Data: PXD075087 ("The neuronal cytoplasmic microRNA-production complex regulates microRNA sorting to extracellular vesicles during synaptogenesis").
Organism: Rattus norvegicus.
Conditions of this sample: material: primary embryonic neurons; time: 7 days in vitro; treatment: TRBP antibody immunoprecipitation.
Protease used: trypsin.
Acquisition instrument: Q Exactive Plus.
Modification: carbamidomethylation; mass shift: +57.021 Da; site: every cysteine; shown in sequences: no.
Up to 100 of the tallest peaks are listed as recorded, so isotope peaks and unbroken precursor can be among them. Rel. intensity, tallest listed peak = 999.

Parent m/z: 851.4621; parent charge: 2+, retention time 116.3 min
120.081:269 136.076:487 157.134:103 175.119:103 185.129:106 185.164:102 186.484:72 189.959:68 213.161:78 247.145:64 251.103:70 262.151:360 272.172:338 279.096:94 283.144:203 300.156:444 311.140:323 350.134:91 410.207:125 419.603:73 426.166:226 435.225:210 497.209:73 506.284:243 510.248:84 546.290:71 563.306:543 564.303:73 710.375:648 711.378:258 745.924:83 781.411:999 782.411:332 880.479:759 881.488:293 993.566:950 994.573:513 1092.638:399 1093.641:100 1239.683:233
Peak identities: {"175.119": "y1 +R", "272.172": "y2 +P", "506.284": "y4 +PH", "563.306": "y5 +G", "710.375": "y6 +F", "781.411": "y7 +A", "880.479": "y8 +V", "993.566": "y9 +L", "1092.638": "y10 +V", "185.129": "b2 +LA", "300.156": "b3 +D", "157.134": "a2", "185.164": "VL-CO internal", "213.161": "VL internal", "247.145": "FV internal", "251.103": "DY-CO internal", "279.096": "DY internal", "283.144": "YF-CO internal", "311.140": "YF internal", "350.134": "ADY internal", "410.207": "YFV internal", "426.166": "DYF internal", "120.081": "imm. F", "136.076": "imm. Y", "711.378": "y6 iso1", "782.411": "y7 iso1", "881.488": "y8 iso1", "994.573": "y9 iso1", "1093.641": "y10 iso1"}
Call: LADYFVLVAFGPHPR, probability 0.99
PTMs: none; Calculated mass: 1700.9039 Da; Error: +3.4 ppm; Matched intensity: 87%; Bonds covered: 11 of 14; Measured neutral mass: 1700.910 Da; Residues whose order the peaks leave open: L1-A2, Y4-F5, P12-H13